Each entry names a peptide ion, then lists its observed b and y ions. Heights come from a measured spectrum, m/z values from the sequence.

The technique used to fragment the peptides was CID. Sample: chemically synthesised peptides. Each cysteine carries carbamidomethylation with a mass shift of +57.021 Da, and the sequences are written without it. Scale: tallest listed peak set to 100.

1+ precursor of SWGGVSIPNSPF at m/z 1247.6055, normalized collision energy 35
<peaks>
#1 350.171	1 = y3
#2 388.162	1 = b4
#3 464.214	1 = y4
#4 487.230	1 = b5
#5 561.267	100 = y5
#6 574.262	1 = b6
#7 674.351	7 = y6
#8 687.346	7 = b7
#9 761.383	3 = y7
#10 784.399	1 = b8
#11 860.451	1 = y8
#12 898.442	1 = b9
#13 917.473	2 = y9
#14 974.494	6 = y10
#15 985.474	10 = b10
#16 1082.526	7 = b11
#17 1160.573	1 = y11
</peaks>

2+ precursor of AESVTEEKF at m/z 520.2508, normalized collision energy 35
<peaks>
#1 166.086	16 = y1
#2 201.087	37 = b2
#3 276.637	1 = y4^2
#4 288.119	10 = b3
#5 294.181	13 = y2
#6 327.161	1 = y5^2
#7 376.695	1 = y6^2
#8 387.187	11 = b4
#9 420.211	5 = y7^2
#10 423.224	14 = y3
#11 437.711	11 = b8^2
#12 484.732	2 = y8^2
#13 488.235	13 = b5
#14 552.266	14 = y4
#15 617.278	6 = b6
#16 653.314	61 = y5
#17 746.320	15 = b7
#18 752.383	15 = y6
#19 839.415	100 = y7
#20 874.415	43 = b8
#21 968.457	1 = y8
</peaks>

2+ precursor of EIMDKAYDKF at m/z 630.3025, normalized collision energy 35
<peaks>
#1 243.134	2 = b2
#2 294.181	12 = y2
#3 309.152	1 = b5^2
#4 322.158	1 = y5^2
#5 344.670	1 = b6^2
#6 374.174	1 = b3
#7 386.205	1 = y6^2
#8 409.208	4 = y3
#9 443.719	1 = y7^2
#10 483.715	18 = b8^2
#11 489.201	1 = b4
#12 509.239	11 = y8^2
#13 547.763	100 = b9^2
#14 565.781	29 = y9^2
#15 572.271	6 = y4
#16 617.296	3 = b5
#17 643.309	1 = y5
#18 688.333	1 = b6
#19 771.404	1 = y6
#20 851.397	2 = b7
#21 886.430	1 = y7
#22 966.424	54 = b8
#23 1017.471	8 = y8
#24 1094.519	3 = b9
#25 1130.555	1 = y9
</peaks>

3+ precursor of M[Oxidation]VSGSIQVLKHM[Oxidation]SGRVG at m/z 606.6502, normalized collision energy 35
<peaks>
#1 238.135	1 = y5^2
#2 247.111	5 = b2
#3 331.209	1 = y3
#4 334.143	2 = b3
#5 380.182	4 = y7^2
#6 388.230	1 = y4
#7 391.165	2 = b4
#8 444.229	3 = y8^2
#9 475.262	4 = y5
#10 478.197	2 = b5
#11 500.771	4 = y9^2
#12 530.297	2 = b10^2
#13 550.306	8 = y10^2
#14 591.281	6 = b6
#15 614.335	1 = y11^2
#16 622.298	2 = y6
#17 670.877	4 = y12^2
#18 672.344	4 = b12^2
#19 714.393	4 = y13^2
#20 715.860	3 = b13^2
#21 719.339	1 = b7
#22 742.904	30 = y14^2
#23 744.371	9 = b14^2
#24 759.357	5 = y7
#25 786.420	100 = y15^2
#26 818.408	2 = b8
#27 822.421	2 = b15^2
#28 835.954	8 = y16^2
#29 887.452	1 = y8
#30 931.492	41 = b9
#31 1000.536	1 = y9
#32 1059.587	1 = b10
#33 1099.604	1 = y10
#34 1196.646	1 = b11
#35 1227.663	1 = y11
#36 1340.747	1 = y12
</peaks>

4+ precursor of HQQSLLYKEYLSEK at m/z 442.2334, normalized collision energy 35
<peaks>
#1 147.113	1 = y1
#2 182.097	1 = y3^2
#3 197.595	1 = b3^2
#4 238.639	1 = y4^2
#5 241.111	4 = b4^2
#6 266.125	3 = b2
#7 276.155	1 = y2
#8 297.653	10 = b5^2
#9 299.496	1 = y7^3
#10 320.171	1 = y5^2
#11 354.195	6 = b6^2
#12 363.187	8 = y3
#13 376.533	2 = b9^3
#14 391.545	9 = y9^3
#15 394.183	1 = b3
#16 429.239	9 = y10^3
#17 430.887	4 = b10^3
#18 448.740	1 = y7^2
#19 458.250	1 = y11^3
#20 468.582	3 = b11^3
#21 476.271	1 = y4
#22 481.215	11 = b4
#23 497.593	1 = b12^3
#24 499.775	1 = b8^2
#25 500.936	1 = y12^3
#26 530.271	19 = y8^2
#27 540.607	2 = b13^3
#28 564.296	4 = b9^2
#29 586.814	100 = y9^2
#30 594.299	7 = b5
#31 639.335	1 = y5
#32 643.356	9 = y10^2
#33 645.828	7 = b10^2
#34 686.872	1 = y11^2
#35 702.370	1 = b11^2
#36 707.383	1 = b6
#37 745.886	1 = b12^2
#38 768.377	1 = y6
#39 810.407	1 = b13^2
#40 814.930	1 = y13^2
#41 870.447	1 = b7
#42 896.472	1 = y7
#43 998.542	1 = b8
</peaks>